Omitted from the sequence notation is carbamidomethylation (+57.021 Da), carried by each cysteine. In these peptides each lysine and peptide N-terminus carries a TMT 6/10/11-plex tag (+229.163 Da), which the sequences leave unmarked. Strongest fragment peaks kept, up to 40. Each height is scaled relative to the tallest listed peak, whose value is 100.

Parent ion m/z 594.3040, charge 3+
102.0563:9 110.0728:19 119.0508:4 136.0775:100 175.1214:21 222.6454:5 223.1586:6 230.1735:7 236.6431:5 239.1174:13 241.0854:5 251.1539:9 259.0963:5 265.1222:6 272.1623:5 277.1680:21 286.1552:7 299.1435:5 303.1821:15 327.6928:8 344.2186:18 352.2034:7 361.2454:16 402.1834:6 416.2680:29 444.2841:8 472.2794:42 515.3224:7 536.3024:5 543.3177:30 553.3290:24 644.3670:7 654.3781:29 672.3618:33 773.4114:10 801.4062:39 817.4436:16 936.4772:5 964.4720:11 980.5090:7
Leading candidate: NQAEEYYTHLQR
Conf.: 99%
Mods: only the fixed ones
Calculated monoisotopic mass: 1779.8743 Da
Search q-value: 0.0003
From protein: Protein GrpE (grpE, B8FUN5)
Residues: 73-84
Order taken from the database: none
Assigned peaks:
175.1214: y1
303.1821: y2
416.2680: y3
553.3290: y4
277.1680: y4(2+)
654.3781: y5
327.6928: y5(2+)
817.4436: y6
980.5090: y7
344.2186: b1
472.2794: b2
543.3177: b3
672.3618: b4
801.4062: b5
964.4720: b6
286.1552: y2-NH3
536.3024: y4-NH3
444.2841: a2
515.3224: a3
644.3670: a4
773.4114: a5
936.4772: a6
223.1586: int(HL-CO)
239.1174: int(TH)
241.0854: int(EE-H2O)
251.1539: int(HL)
259.0963: int(EE)
265.1222: int(YT)
352.2034: int(THL)
402.1834: int(YTH)
102.0563: imm. E
110.0728: imm. H
136.0775: imm. Y
230.1735: whole tag

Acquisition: The sample was obtained from Desulfitobacterium hafniense DCB-2. Sample conditions: strain: DCB-2; material: cells; extract: OFF-Gel peptide fraction; fraction: 05. The peptides come from proteins digested with trypsin. Instrument and fragmentation method: Orbitrap Fusion Lumos, HCD.